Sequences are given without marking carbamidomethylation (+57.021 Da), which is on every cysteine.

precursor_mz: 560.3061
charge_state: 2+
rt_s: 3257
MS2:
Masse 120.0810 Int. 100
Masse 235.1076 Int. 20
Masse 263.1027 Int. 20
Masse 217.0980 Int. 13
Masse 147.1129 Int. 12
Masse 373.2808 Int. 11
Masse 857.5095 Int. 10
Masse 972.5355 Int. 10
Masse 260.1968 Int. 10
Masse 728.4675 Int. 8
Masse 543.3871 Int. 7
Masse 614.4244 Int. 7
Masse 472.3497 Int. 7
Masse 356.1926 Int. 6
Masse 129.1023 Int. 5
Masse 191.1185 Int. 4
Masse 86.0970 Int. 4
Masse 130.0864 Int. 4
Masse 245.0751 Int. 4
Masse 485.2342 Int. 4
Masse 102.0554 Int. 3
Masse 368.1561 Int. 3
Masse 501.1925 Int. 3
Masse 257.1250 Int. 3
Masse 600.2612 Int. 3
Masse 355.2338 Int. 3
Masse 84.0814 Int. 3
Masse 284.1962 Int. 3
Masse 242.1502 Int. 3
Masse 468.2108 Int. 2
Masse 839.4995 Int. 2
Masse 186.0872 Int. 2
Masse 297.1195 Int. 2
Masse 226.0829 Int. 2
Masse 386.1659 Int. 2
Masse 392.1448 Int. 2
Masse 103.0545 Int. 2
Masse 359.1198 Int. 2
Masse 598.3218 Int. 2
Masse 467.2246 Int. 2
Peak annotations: {"y1+ +K": 147.1129, "y2+ +L": 260.1968, "y3+ +I": 373.2808, "y4+ +V": 472.3497, "y5+ +A": 543.3871, "y6+ +A": 614.4244, "y7+ +N": 728.4675, "y8+ +E": 857.5095, "y9+ +D": 972.5355, "b2+ +FD": 263.1027, "b3+ +E": 392.1448, "y1-H2O+": 129.1023, "y1-NH3+": 130.0864, "y8-H2O+": 839.4995, "a2+": 235.1076, "internal NA": 186.0872, "internal AAV": 242.1502, "internal DE": 245.0751, "internal NAA": 257.1250, "internal AVI": 284.1962, "internal AAVI": 355.2338, "internal NAAV": 356.1926, "internal DEN": 359.1198, "internal ENAA": 386.1659, "Imm-K-NH3": 84.0814, "Imm-L/I": 86.0970, "Imm-E": 102.0554, "Imm-F": 120.0810}
Best match: FDENAAVILK
Assignment confidence: 99%
PTMs: none; Molecular formula: C51H82N12O16; Mass error: +0.4 ppm; Matched intensity: 87%; Measured neutral mass: 1118.598 Da; Order not shown by the fragments: none

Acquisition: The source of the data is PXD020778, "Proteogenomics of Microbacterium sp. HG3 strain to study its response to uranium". Biological source: Microbacterium sp. The sample: strain: HG3. Proteolytic enzyme: trypsin. Acquired on Q Exactive HF.